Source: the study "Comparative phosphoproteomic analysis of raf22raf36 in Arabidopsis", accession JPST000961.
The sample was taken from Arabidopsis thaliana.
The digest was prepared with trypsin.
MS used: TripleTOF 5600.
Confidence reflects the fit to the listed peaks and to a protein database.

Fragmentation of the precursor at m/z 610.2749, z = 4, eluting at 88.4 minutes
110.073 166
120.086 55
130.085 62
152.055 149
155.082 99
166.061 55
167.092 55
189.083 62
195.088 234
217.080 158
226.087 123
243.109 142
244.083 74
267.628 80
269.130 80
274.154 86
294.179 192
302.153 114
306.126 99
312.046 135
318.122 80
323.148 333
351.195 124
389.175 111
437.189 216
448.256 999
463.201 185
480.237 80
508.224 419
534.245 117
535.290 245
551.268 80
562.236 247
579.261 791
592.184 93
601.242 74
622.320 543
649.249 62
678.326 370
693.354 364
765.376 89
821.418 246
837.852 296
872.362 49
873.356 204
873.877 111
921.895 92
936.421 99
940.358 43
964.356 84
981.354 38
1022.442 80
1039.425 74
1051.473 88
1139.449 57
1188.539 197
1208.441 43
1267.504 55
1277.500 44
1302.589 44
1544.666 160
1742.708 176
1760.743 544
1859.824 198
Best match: GHQNAAVSENQNHDDGAASSPGFK 99%
Elemental formula: C99H148N34O39 | Precursor error: +2.5 ppm | Intensity explained: 75% | Bond coverage: 18 of 23 | Precursor neutral mass: 2437.070 Da | Residues whose order the peaks leave open: G1-H2, N10-Q11, P21-G22, F23-K24
Fragment ions: 110.073: H immonium; 130.085: y1-NH3+; 155.082: int(PG); 167.092: a2+; 195.088: b2+; 243.109: int(QN); 294.179: y2+; 323.148: b3+; 437.189: b4+; 448.256: y4+; 463.201: b13+++; 508.224: b5+; 535.290: y5+; 551.268: a6+; 562.236: b6-NH3+; 579.261: b6+; 622.320: y6+; 678.326: b7+; 693.354: y7+; 765.376: b8+; 821.418: y9+; 837.852: b16++; 872.362: y17-NH3++; 873.356: b17++; 921.895: y18-NH3++; 1051.473: y11+; 1188.539: y12+; 1302.589: y13+; 1544.666: y15+; 1742.708: y17-H2O+; 1760.743: y17+; 1859.824: y18+